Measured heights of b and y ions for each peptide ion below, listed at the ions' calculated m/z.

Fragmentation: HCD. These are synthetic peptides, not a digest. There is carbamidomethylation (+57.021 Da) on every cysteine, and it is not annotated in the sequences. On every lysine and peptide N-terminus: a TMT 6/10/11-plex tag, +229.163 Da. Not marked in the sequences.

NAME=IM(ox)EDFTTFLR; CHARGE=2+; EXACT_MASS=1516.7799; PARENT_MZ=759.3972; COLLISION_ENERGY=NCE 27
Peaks
175.1190	0.52 [y1]
288.2030	0.05 [y2]
343.2543	0.46 [b1]
435.2714	0.04 [y3]
490.2897	0.06 [b2]
536.3191	0.06 [y4]
619.3323	0.11 [b3]
637.3668	0.05 [y5]
734.3592	0.59 [b4]
784.4352	1.00 [y6]
881.4276	0.07 [b5]
899.4622	0.16 [y7]
982.4753	0.08 [b6]
1028.5048	0.08 [y8]
1083.5229	0.14 [b7]
1175.5402	0.19 [y9]
1230.5914	0.13 [b8]
1343.6754	0.17 [b9]

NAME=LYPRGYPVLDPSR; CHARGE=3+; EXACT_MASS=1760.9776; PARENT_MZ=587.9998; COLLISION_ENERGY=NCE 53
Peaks
175.1190	0.92 [y1]
262.1510	0.09 [y2]
294.1610	0.17 [y5^2]
343.2543	0.59 [b1]
359.2037	1.00 [y3]
380.2394	0.09 [b4^2]
408.7501	0.04 [b5^2]
490.2818	0.07 [b6^2]
506.3176	0.44 [b2]
538.8082	0.05 [b7^2]
588.3423	0.02 [b8^2]
783.4359	0.02 [y7]
794.4402	0.02 [b12^2]

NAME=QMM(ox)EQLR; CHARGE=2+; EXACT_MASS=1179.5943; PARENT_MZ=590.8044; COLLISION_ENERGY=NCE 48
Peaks
175.1190	1.00 [y1]
288.2030	0.12 [y2]
358.2288	0.80 [b1]
416.2616	0.28 [y3]
489.2693	0.49 [b2]
545.3042	0.15 [y4]
636.3047	0.04 [b3]
765.3473	0.02 [b4]

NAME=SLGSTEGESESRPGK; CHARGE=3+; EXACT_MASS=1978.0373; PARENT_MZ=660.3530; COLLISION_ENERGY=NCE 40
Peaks
265.6786	0.14 [y3^2]
317.2022	0.36 [b1]
343.7292	0.03 [y4^2]
376.2757	0.15 [y1]
387.2452	0.44 [y5^2]
430.2863	0.15 [b2]
433.2972	0.17 [y2]
451.7665	0.02 [y6^2]
487.3078	0.13 [b3]
495.2825	0.22 [y7^2]
530.3500	1.00 [y3]
559.8038	0.01 [y8^2]
574.3398	0.15 [b4]
588.3145	0.17 [y9^2]
652.8358	0.04 [y10^2]
675.3875	0.15 [b5]
686.4510	0.01 [y4]
703.3597	0.05 [y11^2]
725.3546	0.08 [b12^2]
746.8757	0.06 [y12^2]
773.4831	0.06 [y5]
775.3864	0.16 [y13^2]
802.3917	0.02 [b14^2]
804.4301	0.18 [b6]
831.9285	0.15 [y14^2]
861.4515	0.15 [b7]
989.5577	0.06 [y7]
990.4941	0.17 [b8]
1077.5261	0.06 [b9]
1118.6003	0.01 [y8]
1175.6218	0.09 [y9]
1206.5687	0.07 [b10]
1293.6008	0.03 [b11]
1304.6644	0.05 [y10]
1405.7120	0.03 [y11]
1492.7441	0.02 [y12]
1549.7655	0.04 [y13]

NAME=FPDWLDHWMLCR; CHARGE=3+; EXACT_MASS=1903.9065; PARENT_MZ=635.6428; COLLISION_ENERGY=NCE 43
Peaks
175.1190	0.22 [y1]
335.1496	0.10 [y2]
377.2386	0.55 [b1]
448.2337	0.15 [y3]
451.7098	0.06 [y6^2]
474.2914	0.02 [b2]
509.2233	0.01 [y7^2]
570.7874	0.07 [b7^2]
579.2742	0.47 [y4]
589.3184	1.00 [b3]
658.8050	0.01 [y9^2]
765.3535	0.48 [y5]
775.3976	0.21 [b4]
888.4817	0.04 [b5]
902.4124	0.16 [y6]
1003.5087	0.19 [b6]
1017.4393	0.08 [y7]
1130.5234	0.02 [y8]

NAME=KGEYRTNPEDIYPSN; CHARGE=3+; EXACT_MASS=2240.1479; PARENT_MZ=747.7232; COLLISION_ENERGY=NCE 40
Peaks
133.0608	0.07 [y1]
220.0928	0.17 [y2]
317.1456	0.27 [y3]
387.2497	0.02 [b3^2]
480.2089	0.02 [y4]
546.8319	0.02 [b5^2]
587.4281	0.02 [b1]
654.3773	0.05 [b7^2]
702.9036	0.01 [b8^2]
767.4249	0.06 [b9^2]
773.4922	0.04 [b3]
824.9384	1.00 [b10^2]
881.4804	0.08 [b11^2]
963.0121	0.03 [b12^2]

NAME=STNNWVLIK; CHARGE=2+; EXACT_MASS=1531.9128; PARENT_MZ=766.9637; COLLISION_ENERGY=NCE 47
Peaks
317.2022	0.50 [b1]
376.2757	0.77 [y1]
418.2499	0.28 [b2]
489.3598	0.32 [y2]
532.2928	0.46 [b3]
602.4438	0.28 [y3]
646.3358	1.00 [b4]
701.5123	0.09 [y4]
832.4151	0.41 [b5]
887.5916	0.02 [y5]
931.4835	0.16 [b6]
1044.5675	0.05 [b7]

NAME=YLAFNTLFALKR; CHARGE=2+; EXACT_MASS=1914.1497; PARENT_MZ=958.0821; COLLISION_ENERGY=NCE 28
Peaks
175.1190	0.56 [y1]
393.2336	1.00 [b1]
506.3176	0.81 [b2]
532.3768	0.12 [y2]
577.3547	0.71 [b3]
645.4609	0.07 [y3]
669.9084	0.04 [y9^2]
716.4980	0.19 [y4]
724.4232	0.39 [b4]
761.9690	0.13 [y11^2]
838.4661	0.25 [b5]
871.0263	0.25 [b11^2]
939.5137	0.28 [b6]
1052.5978	0.23 [b7]
1077.6982	0.23 [y7]
1191.7411	0.41 [y8]
1199.6663	0.15 [b8]
1270.7034	0.13 [b9]
1338.8096	0.54 [y9]
1383.7874	0.08 [b10]
1409.8467	0.64 [y10]
1522.9307	0.55 [y11]
1741.0453	0.28 [b11]

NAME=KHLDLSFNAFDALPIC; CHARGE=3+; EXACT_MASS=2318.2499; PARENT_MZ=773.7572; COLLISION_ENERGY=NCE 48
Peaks
179.0485	0.39 [y1]
292.1326	0.10 [y2]
294.2177	0.03 [b1^2]
362.7471	0.16 [b2^2]
389.1853	0.11 [y3]
419.2892	0.11 [b3^2]
476.8026	1.00 [b4^2]
533.3447	0.20 [b5^2]
576.8607	0.28 [b6^2]
587.4281	0.10 [b1]
650.3949	0.10 [b7^2]
707.4164	0.33 [b8^2]
724.4870	0.04 [b2]
742.9349	0.06 [b9^2]
837.5711	0.01 [b3]
873.9826	0.03 [b11^2]
952.5980	0.08 [b4]
1065.6821	0.02 [b5]
1152.7141	0.01 [b6]

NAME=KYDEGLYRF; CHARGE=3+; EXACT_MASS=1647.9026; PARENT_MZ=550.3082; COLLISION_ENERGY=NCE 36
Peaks
166.0863	0.08 [y1]
294.2177	0.13 [b1^2]
322.1874	0.03 [y2]
375.7494	0.07 [b2^2]
433.2628	1.00 [b3^2]
485.2507	0.05 [y3]
497.7841	0.25 [b4^2]
526.2949	0.70 [b5^2]
582.8369	0.80 [b6^2]
587.4281	0.02 [b1]
598.3348	0.01 [y4]
655.3562	0.25 [y5]
664.3685	0.31 [b7^2]
784.3988	0.44 [y6]
899.4258	0.07 [y7]
1051.5824	0.02 [b5]
1062.4891	0.09 [y8]
1164.6665	0.02 [b6]

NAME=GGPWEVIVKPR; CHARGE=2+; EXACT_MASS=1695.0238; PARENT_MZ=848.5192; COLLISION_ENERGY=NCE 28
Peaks
175.1190	0.09 [y1]
272.1717	0.70 [y2]
287.1917	0.39 [b1]
344.2131	0.70 [b2]
441.2659	0.09 [b3]
470.8289	0.09 [y6^2]
627.3452	0.25 [b4]
629.4296	0.44 [y3]
676.9162	0.21 [y9^2]
705.4269	0.26 [y10^2]
712.9370	0.49 [b9^2]
728.4980	0.36 [y4]
756.3878	1.00 [b5]
940.6505	0.85 [y6]
968.5403	0.36 [b7]
1067.6086	0.38 [b8]
1069.6931	0.27 [y7]
1352.8252	0.39 [y9]
1409.8467	0.23 [y10]
1424.8666	0.29 [b9]
1521.9193	0.08 [b10]

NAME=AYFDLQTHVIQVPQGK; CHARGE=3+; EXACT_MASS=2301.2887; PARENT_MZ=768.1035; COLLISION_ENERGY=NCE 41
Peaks
301.2073	0.13 [b1]
329.7079	0.03 [y4^2]
376.2757	0.17 [y1]
433.2972	0.35 [y2]
464.2707	0.17 [b2]
561.3558	0.14 [y3]
603.3113	0.19 [b8^2]
611.3391	0.11 [b3]
652.8455	0.08 [b9^2]
658.4086	1.00 [y4]
709.3875	0.02 [b10^2]
726.3660	0.90 [b4]
757.4769	0.11 [y5]
773.4168	0.01 [b11^2]
839.4501	0.31 [b5]
885.5355	0.03 [y6]
967.5087	0.33 [b6]
998.6196	0.04 [y7]
1068.5563	0.28 [b7]
1205.6152	0.02 [b8]

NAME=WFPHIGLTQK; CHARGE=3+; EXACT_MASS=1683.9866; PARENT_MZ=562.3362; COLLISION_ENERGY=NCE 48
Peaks
376.2757	0.22 [y1]
399.2184	0.08 [b4^2]
416.2495	0.44 [b1]
484.2712	0.01 [b6^2]
504.3343	0.09 [y2]
563.3179	1.00 [b2]
605.3820	0.09 [y3]
660.3707	0.03 [b3]
718.4661	0.02 [y4]
775.4875	0.07 [y5]
797.4296	0.03 [b4]
888.5716	0.01 [y6]

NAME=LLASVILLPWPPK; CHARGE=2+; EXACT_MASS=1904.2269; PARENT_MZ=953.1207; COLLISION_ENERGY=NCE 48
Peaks
343.2543	0.86 [b1]
376.2757	1.00 [y1]
456.3383	0.59 [b2]
473.3285	0.72 [y2]
527.3754	0.59 [b3]
570.3813	0.48 [y3]
614.4075	0.95 [b4]
713.4759	0.60 [b5]
756.4606	0.01 [y4]
826.5599	0.38 [b6]
939.6440	0.10 [b7]